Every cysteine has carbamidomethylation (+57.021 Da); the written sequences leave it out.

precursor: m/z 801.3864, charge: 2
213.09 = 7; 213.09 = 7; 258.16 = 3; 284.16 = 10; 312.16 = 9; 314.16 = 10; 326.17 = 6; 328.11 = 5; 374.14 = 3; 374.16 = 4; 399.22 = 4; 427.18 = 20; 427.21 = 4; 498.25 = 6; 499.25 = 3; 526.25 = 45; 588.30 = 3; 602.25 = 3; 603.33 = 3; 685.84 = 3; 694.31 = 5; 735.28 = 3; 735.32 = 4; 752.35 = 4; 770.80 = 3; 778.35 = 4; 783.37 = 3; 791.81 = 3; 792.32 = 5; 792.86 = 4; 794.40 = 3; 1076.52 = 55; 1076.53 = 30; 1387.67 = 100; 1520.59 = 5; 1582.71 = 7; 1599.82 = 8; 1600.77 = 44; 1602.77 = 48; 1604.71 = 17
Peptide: VDPDVPM[+15.9949]EEVAGTVK
Confidence in the match: 90%
Close rivals: none
Modified residues: oxidation on M7 | Chemical formula: C68H112N16O26S | Theoretical neutral mass: 1600.7654 Da | Mass error: -4.5 ppm | Protein: Aldo/keto reductase (Amuc_1802, B2UN09) | Location: 170-184 | Neutral mass: 1600.758 Da | Order not fixed by the main ion series: V1-D2, P6-K15
Peak annotations: 213.09: DP internal, 284.16: a3, 312.16: b3, 328.11: DPD internal, 374.14: PM[+15.9949]E internal, 427.18: b4, 526.25: b5, 588.30: y11^2, 602.25: PM[+15.9949]EEV internal, 685.84: y13-NH3^2, 1076.53: y10, 1387.67: y13

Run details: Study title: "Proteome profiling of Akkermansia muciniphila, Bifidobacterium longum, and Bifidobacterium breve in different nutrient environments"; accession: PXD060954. The origin of the sample is Akkermansia muciniphila ATCC BAA-835. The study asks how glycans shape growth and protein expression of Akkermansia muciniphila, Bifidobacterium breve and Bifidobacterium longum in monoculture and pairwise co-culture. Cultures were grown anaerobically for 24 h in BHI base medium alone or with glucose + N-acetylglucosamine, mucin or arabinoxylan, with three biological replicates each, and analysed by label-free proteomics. The peptides result from digestion with trypsin. For these measurements the instrument was timsTOF Pro.